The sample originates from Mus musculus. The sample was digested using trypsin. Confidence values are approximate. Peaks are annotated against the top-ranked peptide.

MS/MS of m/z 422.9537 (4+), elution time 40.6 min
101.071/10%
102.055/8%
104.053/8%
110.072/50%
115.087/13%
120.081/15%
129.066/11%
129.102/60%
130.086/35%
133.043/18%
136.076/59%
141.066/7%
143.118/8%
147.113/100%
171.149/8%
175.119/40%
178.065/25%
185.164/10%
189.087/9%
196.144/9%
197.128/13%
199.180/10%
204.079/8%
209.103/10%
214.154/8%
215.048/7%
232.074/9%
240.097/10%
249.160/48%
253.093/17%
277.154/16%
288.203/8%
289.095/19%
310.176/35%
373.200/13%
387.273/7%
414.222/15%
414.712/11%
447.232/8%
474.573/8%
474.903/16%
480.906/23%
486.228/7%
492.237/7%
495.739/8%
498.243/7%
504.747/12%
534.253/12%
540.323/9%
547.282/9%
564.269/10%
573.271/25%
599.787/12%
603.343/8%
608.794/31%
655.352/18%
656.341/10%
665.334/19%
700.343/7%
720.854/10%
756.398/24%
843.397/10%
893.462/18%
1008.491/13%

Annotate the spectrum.
175.12 y(1) | 288.20 y(2) | 387.27 y(3) | 540.32 y(4) | 655.35 y(5) | 756.40 y(6) | 893.46 y(7) | 447.23 y(7)²⁺ | 1008.49 y(8) | 504.75 y(8)²⁺ | 573.27 y(9)²⁺ | 608.79 y(10)²⁺ | 665.33 y(11)²⁺ | 232.07 b(2) | 495.74 y(8)-H2O²⁺ | 564.27 y(9)-H2O²⁺ | 599.79 y(10)-H2O²⁺ | 720.85 y(12)-NH3²⁺ | 204.08 a(2) | 101.07 immonium Q | 110.07 immonium H | 133.04 immonium C(cam)

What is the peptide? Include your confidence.
1. AC[+57.0215]QIAHDHTDH[+15.9949]VIR: 0.90